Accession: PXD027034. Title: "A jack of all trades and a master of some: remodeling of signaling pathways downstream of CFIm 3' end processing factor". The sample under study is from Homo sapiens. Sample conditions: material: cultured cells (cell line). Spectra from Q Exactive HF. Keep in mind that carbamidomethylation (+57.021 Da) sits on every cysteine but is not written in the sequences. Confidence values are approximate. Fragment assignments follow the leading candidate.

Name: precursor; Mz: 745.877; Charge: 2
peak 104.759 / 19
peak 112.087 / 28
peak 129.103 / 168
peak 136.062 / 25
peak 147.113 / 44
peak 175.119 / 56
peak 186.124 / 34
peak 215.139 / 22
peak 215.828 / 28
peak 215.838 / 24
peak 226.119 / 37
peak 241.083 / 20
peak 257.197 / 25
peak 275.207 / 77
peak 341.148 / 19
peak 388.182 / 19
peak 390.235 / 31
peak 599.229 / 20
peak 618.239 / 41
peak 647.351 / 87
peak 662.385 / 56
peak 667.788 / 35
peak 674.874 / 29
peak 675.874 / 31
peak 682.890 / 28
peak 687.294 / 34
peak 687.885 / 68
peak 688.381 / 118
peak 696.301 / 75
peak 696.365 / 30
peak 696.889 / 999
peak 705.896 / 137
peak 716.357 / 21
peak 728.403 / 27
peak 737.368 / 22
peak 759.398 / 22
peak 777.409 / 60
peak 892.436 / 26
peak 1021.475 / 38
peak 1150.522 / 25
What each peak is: -
Proposed peptides: no confident match
Measured neutral mass: 1489.739 Da